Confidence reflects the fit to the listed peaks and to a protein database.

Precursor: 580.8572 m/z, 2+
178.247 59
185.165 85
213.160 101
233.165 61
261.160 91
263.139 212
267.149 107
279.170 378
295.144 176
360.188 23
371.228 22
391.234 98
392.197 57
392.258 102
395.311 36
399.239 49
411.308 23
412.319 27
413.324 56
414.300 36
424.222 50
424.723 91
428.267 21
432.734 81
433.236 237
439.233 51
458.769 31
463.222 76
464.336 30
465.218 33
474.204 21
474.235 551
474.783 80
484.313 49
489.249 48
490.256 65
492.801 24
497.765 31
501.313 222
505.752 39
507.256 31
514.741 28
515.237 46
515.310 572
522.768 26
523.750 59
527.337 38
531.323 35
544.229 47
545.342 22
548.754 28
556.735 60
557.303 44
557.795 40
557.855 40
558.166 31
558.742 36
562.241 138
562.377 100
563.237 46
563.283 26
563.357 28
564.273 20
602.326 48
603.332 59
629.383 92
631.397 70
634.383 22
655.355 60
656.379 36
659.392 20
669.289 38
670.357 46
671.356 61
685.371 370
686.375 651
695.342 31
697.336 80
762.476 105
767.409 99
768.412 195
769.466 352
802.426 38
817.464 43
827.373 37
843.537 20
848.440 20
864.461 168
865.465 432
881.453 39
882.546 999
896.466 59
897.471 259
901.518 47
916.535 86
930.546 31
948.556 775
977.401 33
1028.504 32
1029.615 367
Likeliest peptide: VLWKEILFL, high, 99%
Mods: none
Elemental formula: C60H93N11O12
Backbone bonds with an ion: 8 of 8
Protein match: Protein GPR108 (GPR108, Q9NPR9)
Protein positions: 396-404
Taxon: Homo sapiens
Observed mass: 1159.700 Da
Peak labels: 279.170 [y2] | 392.258 [y3] | 634.383 [y5] | 762.476 [y6] | 948.556 [y7] | 474.783 [y7^2+] | 531.323 [y8^2+] | 213.160 [b2] | 399.239 [b3] | 527.337 [b4] | 656.379 [b5] | 769.466 [b6] | 882.546 [b7] | 1029.615 [b8] | 515.310 [b8^2+] | 261.160 [y2-H2O] | 930.546 [y7-H2O] | 185.165 [a2] | 371.228 [int(KEI)] | 428.267 [int(LWK)] | 484.313 [int(KEIL)]
Likely also present: FFPPPVPNPF (2+, m/z 579.80): 263.139 [y2] | 295.144 [b2] | 392.197 [b3] | 474.235 [y4] | 489.249 [b4] | 670.357 [y6] | 685.371 [b6] | 767.409 [y7] | 864.461 [y8] | 896.466 [b8]

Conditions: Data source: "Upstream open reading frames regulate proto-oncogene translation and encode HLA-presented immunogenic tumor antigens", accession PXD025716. Sample from Homo sapiens. Experimental condition: material: CD34-enriched hematopoietic progenitor cells from mobilized blood; clinical group: benign (no hematological malignancy); extract: HLA class I peptides (W6/32 immunoaffinity); method: nano-LC-MS/MS, Orbitrap Fusion Lumos, CID, positive. A protease was not used on the sample before the peptides were measured. Frag. method: CID.